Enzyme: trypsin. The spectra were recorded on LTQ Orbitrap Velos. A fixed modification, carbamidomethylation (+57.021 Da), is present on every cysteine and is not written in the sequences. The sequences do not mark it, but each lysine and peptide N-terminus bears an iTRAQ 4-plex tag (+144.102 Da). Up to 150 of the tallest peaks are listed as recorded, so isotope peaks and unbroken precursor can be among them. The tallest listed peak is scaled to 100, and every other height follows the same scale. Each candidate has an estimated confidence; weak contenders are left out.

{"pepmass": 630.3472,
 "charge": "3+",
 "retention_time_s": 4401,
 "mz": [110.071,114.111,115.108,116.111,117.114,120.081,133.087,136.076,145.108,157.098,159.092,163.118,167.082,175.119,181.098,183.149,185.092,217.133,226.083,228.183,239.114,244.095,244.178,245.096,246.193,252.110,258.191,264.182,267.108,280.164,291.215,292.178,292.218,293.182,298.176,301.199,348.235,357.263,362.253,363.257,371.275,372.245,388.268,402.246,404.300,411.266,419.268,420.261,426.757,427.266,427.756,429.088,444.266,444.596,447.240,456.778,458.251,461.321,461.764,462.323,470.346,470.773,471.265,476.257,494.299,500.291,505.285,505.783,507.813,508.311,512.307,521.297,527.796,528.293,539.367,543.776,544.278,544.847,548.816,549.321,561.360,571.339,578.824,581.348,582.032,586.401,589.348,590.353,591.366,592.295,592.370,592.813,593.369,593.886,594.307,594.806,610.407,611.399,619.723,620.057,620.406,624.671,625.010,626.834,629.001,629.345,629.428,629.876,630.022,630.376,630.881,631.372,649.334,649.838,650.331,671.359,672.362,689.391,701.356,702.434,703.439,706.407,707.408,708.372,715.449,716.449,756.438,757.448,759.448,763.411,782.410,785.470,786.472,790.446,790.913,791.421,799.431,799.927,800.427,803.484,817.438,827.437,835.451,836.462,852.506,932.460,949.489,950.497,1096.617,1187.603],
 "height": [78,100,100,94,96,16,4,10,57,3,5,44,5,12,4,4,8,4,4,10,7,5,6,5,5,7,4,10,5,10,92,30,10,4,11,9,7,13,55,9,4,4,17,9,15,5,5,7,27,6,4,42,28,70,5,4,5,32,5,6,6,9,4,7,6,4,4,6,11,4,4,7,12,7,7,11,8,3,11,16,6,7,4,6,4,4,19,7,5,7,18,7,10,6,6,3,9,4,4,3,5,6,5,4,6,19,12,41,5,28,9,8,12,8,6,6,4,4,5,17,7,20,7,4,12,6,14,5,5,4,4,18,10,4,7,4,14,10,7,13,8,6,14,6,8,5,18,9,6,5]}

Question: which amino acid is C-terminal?
Lysine [K].

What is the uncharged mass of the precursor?
Taking the proton mass 1.00728 off the m/z and then multiplying by 3 gives 1888.020 Da.

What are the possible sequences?
FPSLLTHNENMVAK [99%]

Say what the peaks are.
291.22 [y1], 362.25 [y2], 461.32 [y3], 592.37 [y4], 706.41 [y5], 835.45 [y6], 949.49 [y7], 543.78 [y8^2], 1187.60 [y9], 594.31 [y9^2], 799.43 [y13^2], 292.18 [b1], 476.26 [b3], 589.35 [b4], 702.43 [b5], 803.48 [b6], 470.77 [b7^2], 527.80 [b8^2], 649.33 [b10^2], 689.39 [y5-NH3], 817.44 [y6-H2O], 932.46 [y7-NH3], 458.25 [b3-H2O], 571.34 [b4-H2O], 785.47 [b6-H2O], 461.76 [b7-H2O^2], 790.91 [b13-H2O^2], 264.18 [a1], 624.67 [precursor-NH3^3], 157.10 [int. PS-CO], 167.08 [int. PS-H2O], 185.09 [int. PS], 226.08 [int. NE-H2O], 239.11 [int. TH], 244.10 [int. NE], 252.11 [int. HN], 280.16 [int. PSL-H2O], 298.18 [int. PSL], 512.31 [int. PSLLT], 110.07 [imm. H], 120.08 [imm. F], 114.11 [reporter ion], 115.11 [reporter ion], 116.11 [reporter ion], 117.11 [reporter ion], 292.22 [y1 isotope], 293.18 [b1 isotope], 363.26 [y2 isotope], 462.32 [y3 isotope], 528.29 [b8^2 isotope], 544.28 [y8^2 isotope], 590.35 [b4 isotope], 593.37 [y4 isotope], 594.81 [y9^2 isotope], 625.01 [precursor-NH3^3 isotope], 649.84 [b10^2 isotope], 703.44 [b5 isotope], 707.41 [y5 isotope], 786.47 [b6-H2O isotope], 791.42 [b13-H2O^2 isotope], 799.93 [y13^2 isotope], 800.43 [y13^2 2nd isotope], 950.50 [y7 isotope]

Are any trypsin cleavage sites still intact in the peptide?
No, none.